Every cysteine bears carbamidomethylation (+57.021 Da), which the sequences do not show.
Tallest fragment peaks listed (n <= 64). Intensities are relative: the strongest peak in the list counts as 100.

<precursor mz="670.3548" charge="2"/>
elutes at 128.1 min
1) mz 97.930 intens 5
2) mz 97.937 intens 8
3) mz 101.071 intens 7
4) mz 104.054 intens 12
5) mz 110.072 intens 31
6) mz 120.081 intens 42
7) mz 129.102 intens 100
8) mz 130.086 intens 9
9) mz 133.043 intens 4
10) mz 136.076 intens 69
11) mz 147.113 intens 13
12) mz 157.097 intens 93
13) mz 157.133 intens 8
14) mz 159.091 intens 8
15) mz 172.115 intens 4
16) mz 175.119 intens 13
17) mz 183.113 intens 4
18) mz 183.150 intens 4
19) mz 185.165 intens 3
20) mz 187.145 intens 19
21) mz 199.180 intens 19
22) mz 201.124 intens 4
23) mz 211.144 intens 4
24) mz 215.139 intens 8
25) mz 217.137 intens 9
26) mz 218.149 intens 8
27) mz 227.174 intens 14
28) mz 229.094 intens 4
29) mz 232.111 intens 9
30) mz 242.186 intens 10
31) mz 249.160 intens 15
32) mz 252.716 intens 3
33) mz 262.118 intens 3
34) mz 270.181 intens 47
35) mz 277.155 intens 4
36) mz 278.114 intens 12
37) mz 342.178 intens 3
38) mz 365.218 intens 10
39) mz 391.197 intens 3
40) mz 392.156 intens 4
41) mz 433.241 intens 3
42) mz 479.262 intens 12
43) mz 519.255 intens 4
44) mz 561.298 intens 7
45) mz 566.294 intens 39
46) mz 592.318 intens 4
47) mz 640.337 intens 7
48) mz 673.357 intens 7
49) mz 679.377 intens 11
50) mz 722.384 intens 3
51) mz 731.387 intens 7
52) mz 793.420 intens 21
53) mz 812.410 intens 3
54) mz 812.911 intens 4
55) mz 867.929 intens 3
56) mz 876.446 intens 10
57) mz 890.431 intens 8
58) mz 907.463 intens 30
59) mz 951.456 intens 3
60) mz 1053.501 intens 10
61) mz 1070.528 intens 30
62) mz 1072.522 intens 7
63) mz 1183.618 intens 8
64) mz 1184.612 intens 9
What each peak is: 129.102 a_1 | 157.097 b_1 | 136.076 immonium Y | 270.181 b_2 | 120.081 immonium F | 566.294 y_5 | 1070.528 y_9 | 907.463 y_8 | 793.420 y_7 | 249.160 LY-CO internal | 147.113 y_1 | 278.114 YN internal | 479.262 y_4 | 679.377 y_6 | 1053.501 y_9-NH3 | 365.218 y_3 | 242.186 a_2 | 1184.612 y_10 iso1 | 130.086 y_1-NH3 | 890.431 y_8-NH3 | 218.149 y_2 | 1183.618 y_10 | 229.094 NN internal | 277.155 LY internal | 392.156 YNN internal | 201.124 y_2-NH3 | 342.178 NNI internal | 433.241 b_3 | 391.197 LYN internal | 262.118 NF internal
Match: (carb)-LLYNNISNFAK
Match confidence: high
Modifications: carbamylation on the N-terminus
Formula: C61H94N16O18
Calculated mass: 1338.6932 Da
Precursor mass error: +1.4 ppm
Explained intensity: 71%
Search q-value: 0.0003
Species: Nematostella vectensis
Stretches of unproven order: none

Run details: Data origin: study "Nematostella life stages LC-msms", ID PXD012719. Material from Nematostella vectensis was analysed. Digestion of the proteins employed trypsin. The fragmentation method was HCD, and the measurements were made on Q Exactive.